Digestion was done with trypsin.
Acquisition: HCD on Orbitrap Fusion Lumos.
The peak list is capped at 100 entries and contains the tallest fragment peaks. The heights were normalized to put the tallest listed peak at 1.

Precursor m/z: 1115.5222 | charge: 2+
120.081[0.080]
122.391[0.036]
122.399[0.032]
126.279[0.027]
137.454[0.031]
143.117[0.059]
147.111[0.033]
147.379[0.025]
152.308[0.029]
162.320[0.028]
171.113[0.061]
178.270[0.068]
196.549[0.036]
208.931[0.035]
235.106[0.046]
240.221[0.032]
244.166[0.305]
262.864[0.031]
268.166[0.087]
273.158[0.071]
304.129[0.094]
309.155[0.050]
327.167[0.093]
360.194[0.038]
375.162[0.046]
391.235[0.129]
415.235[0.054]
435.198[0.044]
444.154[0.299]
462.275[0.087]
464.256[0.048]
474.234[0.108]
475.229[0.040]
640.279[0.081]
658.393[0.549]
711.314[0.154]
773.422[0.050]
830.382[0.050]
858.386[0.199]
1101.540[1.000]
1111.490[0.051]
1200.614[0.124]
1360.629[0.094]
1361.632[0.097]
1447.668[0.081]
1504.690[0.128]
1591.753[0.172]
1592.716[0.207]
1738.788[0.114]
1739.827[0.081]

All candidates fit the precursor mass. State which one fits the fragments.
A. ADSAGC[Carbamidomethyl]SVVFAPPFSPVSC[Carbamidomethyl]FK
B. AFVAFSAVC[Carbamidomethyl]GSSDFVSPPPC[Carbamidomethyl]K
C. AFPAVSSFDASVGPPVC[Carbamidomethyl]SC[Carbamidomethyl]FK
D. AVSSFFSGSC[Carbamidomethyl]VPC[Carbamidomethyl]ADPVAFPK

Choice D (AVSSFFSGSC[Carbamidomethyl]VPC[Carbamidomethyl]ADPVAFPK). Compare the matched b and y ions: 1 for A, 1 for B, 1 for C and 13 for D.

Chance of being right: 0.99
Peak annotations:
- 147.11: y1
- 244.17: y2
- 391.24: y3
- 462.28: y4
- 658.39: y6
- 773.42: y7
- 1101.54: y10
- 1200.61: y11
- 1360.63: y12
- 1447.67: y13
- 1504.69: y14
- 1738.79: y16
- 171.11: b2
- 327.17: b4-H2O
- 474.23: b5-H2O
- 1111.49: b11-H2O
- 143.12: a2
- 235.11: internal SF
- 268.17: internal PVA
- 415.24: internal PVAF
- 444.15: internal PC[Carbamidomethyl]AD
- 640.28: internal PC[Carbamidomethyl]ADPV
- 120.08: imm. F
- 1361.63: y12 M+1